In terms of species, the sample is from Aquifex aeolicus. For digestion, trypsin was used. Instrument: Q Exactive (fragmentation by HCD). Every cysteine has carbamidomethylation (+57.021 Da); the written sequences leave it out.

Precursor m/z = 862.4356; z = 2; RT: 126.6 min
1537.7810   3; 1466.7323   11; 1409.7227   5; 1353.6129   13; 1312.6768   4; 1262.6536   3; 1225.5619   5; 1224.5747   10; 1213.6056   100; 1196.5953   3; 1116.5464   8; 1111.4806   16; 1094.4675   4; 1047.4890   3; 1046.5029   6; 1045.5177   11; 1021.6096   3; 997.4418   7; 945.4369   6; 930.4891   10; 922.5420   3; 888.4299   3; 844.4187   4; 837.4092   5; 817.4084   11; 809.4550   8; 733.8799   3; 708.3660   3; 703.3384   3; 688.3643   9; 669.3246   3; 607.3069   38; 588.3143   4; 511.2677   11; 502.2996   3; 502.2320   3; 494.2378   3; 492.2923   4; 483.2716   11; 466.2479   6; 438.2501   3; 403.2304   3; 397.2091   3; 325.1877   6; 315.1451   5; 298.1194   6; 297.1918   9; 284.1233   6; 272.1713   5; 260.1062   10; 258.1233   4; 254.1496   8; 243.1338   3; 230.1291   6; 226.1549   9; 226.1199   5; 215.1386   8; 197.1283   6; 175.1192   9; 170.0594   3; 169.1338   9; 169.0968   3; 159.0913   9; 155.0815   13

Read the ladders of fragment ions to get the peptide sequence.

Precursor m/z 862.4356 at 2+ works out to 1722.857 Da neutral mass.

Reading the y ions from the C-terminus, with water plus a proton (19.018) as the start:
y1 175.1192: +156.1014 = R
y3 403.2304: +228.1112 = a mass that would fit D + L/I, or E + V, or M + P
y4 502.2996: +99.0692 = V
y 688.3643: +186.0647 = a mass that would fit W, or A + D, or E + G
y 817.4084: +129.0441 = E
y 930.4891: +113.0807 = L/I
y 1045.5177: +115.0286 = D
y 1116.5464: +71.0287 = A
y 1213.6056: +97.0592 = P
y 1312.6768: +99.0712 = V
y 1409.7227: +97.0459 = P
y 1537.7810: +128.0583 = a mass that would fit Q, or A + G
Gap between the last y ion and the whole peptide (MH+): 186.08 = W

b series read N-terminus first; origin at a proton (1.007):
b2 258.1233: +257.1160 = a mass that would fit A + W, or E + Q
b3 315.1451: +57.0218 = G
b5 511.2677: +196.1226 = a mass that would fit P + V

Joining the ladders at b 258.1233 and y 1537.7810: 71.03 = A

Together the steps give WAGPVPADLE(186.0647 Da)V(228.1112 Da)R, with each open stretch written as its mass. L = Leu or Ile.

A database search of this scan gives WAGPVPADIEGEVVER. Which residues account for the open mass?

186.0647 = GE (calculated 186.064)
228.1112 = VE (calculated 228.111)
The peptide's calculated mass is 1722.858 Da.

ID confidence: 99%
Fragment matches: y1 (175.1192), y3 (403.2304), y4 (502.2996), y6 (688.3643), y7 (817.4084), y8 (930.4891), y9 (1045.5177), y10 (1116.5464), y11 (1213.6056), y11^2 (607.3069), y12 (1312.6768), y13 (1409.7227), y14^2 (733.8799), y15 (1537.7810), b2 (258.1233), b3 (315.1451), b5 (511.2677), a2 (230.1291), a5 (483.2716), internal-GP (155.0815), internal-PA (169.0968), internal-PV-CO (169.1338), internal-PV (197.1283), internal-IE-CO (215.1386), internal-AGP (226.1199), internal-IE (243.1338), internal-GPV (254.1496), internal-PAD (284.1233), internal-AGPV (325.1877), internal-PADI (397.2091), imm. W (159.0913)
Another precursor seems to contribute: GAMIELNCETDFVAR, charge 2, m/z 863.40; its peaks: b3 (260.1062), y4 (492.2923), b5 (502.2320), y6 (708.3660), y7 (837.4092), y8 (997.4418), y9 (1111.4806), y10 (1224.5747), y11 (1353.6129)